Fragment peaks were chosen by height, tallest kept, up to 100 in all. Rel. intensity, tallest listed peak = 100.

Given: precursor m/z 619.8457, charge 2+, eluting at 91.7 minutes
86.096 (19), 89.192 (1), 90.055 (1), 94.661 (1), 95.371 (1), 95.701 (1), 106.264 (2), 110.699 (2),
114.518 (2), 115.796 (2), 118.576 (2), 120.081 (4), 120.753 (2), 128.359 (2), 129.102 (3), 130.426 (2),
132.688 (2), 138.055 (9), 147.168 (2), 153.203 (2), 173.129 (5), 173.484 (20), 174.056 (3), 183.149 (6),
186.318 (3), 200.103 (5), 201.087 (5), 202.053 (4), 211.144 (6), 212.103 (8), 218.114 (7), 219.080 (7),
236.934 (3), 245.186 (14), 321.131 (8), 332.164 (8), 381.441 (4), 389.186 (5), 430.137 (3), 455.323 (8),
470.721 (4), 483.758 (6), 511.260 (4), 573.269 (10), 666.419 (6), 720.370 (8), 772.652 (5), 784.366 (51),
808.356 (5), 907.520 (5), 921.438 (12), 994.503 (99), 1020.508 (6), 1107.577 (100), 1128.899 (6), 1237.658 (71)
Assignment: AM[Oxidation]IGPSPNPLIL
Estimated probability: 0.99
Elemental formula: C56H95N13O16S
Monoisotopic mass: 1237.6740 Da
Precursor error: +2.3 ppm
Intensity explained: 61%
Backbone bonds with an ion: 7 of 11
Source protein: Mediator of RNA polymerase II transcription subunit 24 (MED24, O75448)
Protein's organism: Homo sapiens
Neutral mass: 1237.677 Da
Peaks accounted for:
86.096	L/I immonium
183.149	int(PL-28)
211.144	int(PL)
212.103	int(PN)
219.080	b2
245.186	y2
332.164	b3
389.186	b4
455.323	y4
573.269	b6
666.419	y6
720.370	b8-64
784.366	b8
907.520	y9
994.503	b10
1107.577	b11

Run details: The sample originates from Homo sapiens. Experimental condition: run type: fraction series; strain: SK-N-MC expressing HLA-A*02:01; material: cells; health: Ewing sarcoma; treatment: untreated; extract: HLA class I peptides (bb7.2 immunoprecipitation); fraction: 3. No protease digestion was performed before the peptides were measured. MS instrument: Orbitrap Fusion.